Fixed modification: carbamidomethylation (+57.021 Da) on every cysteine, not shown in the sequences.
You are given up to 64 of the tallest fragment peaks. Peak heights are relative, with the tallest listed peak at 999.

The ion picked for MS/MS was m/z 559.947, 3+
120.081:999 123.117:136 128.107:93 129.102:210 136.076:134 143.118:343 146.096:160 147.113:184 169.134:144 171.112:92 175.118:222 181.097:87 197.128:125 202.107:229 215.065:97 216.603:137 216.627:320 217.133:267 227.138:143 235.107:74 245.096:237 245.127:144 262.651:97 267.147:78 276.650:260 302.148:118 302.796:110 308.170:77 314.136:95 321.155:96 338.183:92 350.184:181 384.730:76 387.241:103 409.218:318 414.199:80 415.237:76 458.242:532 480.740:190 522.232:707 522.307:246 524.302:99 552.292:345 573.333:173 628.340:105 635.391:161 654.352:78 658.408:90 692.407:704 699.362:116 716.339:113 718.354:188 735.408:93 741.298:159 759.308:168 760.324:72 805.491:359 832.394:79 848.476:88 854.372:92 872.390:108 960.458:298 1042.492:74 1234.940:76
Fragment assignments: imm. F 120.08, y4 522.23, y4-CH4SO 458.24, b5 552.29, b8 960.46, a2 217.13, b5 2+ 276.65, y1-H2O 129.10, b8 2+ 480.74, y6 718.35, y1 147.11, b6 2+ 350.18, a1 146.10, b2 245.13, b3 302.15, b6 699.36, a4 387.24, y7 832.39, int(GLH) 308.17, b4 415.24
Putative peptide: (+26)-FAGLHFFNPVPMM(ox)K (confidence 0.45); else (+26)-FAGLHFFNPVPM(ox)MK (confidence 0.40)
These differ only in where the modification sits.
Species: Mus musculus; Observed mass: 1676.819 Da

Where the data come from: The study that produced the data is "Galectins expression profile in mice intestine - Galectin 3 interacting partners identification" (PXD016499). Taxonomy: Mus musculus. Experimental condition: strain: C57BL/6; material: jejunum enterocytes. The enzyme used for digestion was trypsin. Fragmentation method: HCD.